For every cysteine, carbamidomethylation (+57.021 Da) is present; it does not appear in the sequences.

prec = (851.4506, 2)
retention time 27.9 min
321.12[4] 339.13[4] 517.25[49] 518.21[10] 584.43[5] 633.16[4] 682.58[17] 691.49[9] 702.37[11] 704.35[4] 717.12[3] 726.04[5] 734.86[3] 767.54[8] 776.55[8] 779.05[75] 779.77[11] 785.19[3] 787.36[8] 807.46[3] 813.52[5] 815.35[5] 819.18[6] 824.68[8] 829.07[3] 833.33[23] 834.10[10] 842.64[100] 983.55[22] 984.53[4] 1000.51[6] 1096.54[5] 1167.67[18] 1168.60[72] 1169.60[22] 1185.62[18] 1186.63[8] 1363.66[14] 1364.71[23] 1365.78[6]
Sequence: QPIPVASHAVGQPVSTGG, probability 0.99
Modified residues: none | Theoretical neutral mass: 1700.8846 Da | Intensity explained: 69% | Cleavages seen: 7 of 17
Explained peaks: 517.25 = y6 | 702.37 = y8 | 1096.54 = y12 | 1363.66 = y15 | 787.36 = y17^2 | 339.13 = b3 | 1000.51 = b10 | 1185.62 = b12 | 691.49 = b14^2 | 734.86 = b15^2 | 813.52 = b8-17 | 983.55 = b10-17 | 1168.60 = b12-17 | 1364.71 = b14-17 | 776.55 = b16-18^2 | 682.58 = y15^2 or b14-18^2 | 1167.67 = y13 or b12-18 | 842.64 = precursor-18^2 | 984.53 = b10-17 13C | 1169.60 = b12-17 13C | 1186.63 = b12 13C | 1365.78 = b14-17 13C

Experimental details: Experimental condition: run type: standard; material: synthetic tryptic peptide pool. The measurements used Orbitrap Fusion ETD as the mass spectrometer and CID for fragmentation. Fragment m/z values are accurate only to about 0.5. These are synthetic peptides, not a digest.